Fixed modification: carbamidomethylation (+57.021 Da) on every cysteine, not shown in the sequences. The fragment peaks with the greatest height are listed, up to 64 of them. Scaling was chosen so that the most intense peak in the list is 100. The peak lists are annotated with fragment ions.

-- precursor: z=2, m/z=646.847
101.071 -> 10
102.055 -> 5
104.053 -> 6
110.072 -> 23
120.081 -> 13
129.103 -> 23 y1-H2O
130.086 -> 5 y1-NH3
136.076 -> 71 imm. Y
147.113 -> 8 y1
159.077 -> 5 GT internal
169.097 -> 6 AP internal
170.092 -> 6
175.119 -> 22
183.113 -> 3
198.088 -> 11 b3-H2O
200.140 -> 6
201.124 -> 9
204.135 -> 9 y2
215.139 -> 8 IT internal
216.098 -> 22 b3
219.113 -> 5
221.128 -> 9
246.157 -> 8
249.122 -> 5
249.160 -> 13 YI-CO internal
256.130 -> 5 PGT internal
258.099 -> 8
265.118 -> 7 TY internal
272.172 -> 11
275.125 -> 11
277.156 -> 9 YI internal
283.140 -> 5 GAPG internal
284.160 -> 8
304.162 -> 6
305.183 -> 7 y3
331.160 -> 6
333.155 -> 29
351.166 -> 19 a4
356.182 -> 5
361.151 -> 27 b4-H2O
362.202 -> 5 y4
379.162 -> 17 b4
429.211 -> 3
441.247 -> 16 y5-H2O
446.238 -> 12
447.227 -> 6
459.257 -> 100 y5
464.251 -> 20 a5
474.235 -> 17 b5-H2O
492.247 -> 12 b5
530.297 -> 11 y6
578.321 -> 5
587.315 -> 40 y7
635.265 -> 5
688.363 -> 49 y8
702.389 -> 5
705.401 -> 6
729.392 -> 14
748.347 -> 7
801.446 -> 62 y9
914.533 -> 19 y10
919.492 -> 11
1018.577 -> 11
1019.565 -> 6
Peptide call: GGTYIITGAPGTGK
Reliability: confident
Modifications: none | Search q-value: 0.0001

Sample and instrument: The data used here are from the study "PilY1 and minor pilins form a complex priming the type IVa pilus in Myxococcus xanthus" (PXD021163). Derived from Myxococcus xanthus DK 1622. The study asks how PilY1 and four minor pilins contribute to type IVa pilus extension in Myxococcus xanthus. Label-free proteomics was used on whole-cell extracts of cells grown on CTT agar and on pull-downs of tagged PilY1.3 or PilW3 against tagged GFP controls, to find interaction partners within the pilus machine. The sample: strain: DK1622 derivative. Enzyme: trypsin. The instrument in this experiment was Q Exactive.